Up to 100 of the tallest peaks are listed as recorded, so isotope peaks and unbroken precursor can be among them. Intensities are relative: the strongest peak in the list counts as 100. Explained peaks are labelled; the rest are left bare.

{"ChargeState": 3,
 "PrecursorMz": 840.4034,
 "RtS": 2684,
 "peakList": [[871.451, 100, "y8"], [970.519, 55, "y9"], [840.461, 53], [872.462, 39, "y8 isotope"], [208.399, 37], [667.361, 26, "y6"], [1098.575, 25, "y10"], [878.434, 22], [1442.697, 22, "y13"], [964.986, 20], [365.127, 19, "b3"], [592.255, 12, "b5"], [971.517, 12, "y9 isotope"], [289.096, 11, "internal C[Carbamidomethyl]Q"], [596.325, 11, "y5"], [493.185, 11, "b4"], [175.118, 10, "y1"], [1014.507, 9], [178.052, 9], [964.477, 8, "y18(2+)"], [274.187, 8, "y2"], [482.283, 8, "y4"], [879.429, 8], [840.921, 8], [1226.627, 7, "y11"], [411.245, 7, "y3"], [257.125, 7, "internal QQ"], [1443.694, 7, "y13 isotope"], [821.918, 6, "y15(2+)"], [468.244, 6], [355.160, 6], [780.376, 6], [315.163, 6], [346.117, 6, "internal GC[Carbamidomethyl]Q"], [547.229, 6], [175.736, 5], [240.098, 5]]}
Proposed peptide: FGC[Carbamidomethyl]QVDGISISEQQVGFANAHVR
Certainty: fairly confident
PTMs: carbamidomethylation on C3
Molecular formula: C108H167N33O35S
Theoretical neutral mass: 2518.2023 Da
Error: -5.5 ppm
Explained intensity: 67%
Source protein: Methyltransferase (RAM_16485, A0A9R0NWE2)
Protein's organism: Amycolatopsis mediterranei
Precursor neutral mass: 2518.188 Da
Order taken from the database: F1-C3, D6-I8, S9-I10, S11-E12, G16-F17

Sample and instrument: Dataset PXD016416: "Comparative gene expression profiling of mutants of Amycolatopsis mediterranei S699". Organism(s): Amycolatopsis mediterranei S699. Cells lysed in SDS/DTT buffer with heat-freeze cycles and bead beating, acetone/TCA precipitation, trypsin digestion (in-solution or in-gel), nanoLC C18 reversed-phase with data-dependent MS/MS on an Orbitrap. Enzyme used for proteolysis: trypsin. What were the spectra measured on? Q Exactive.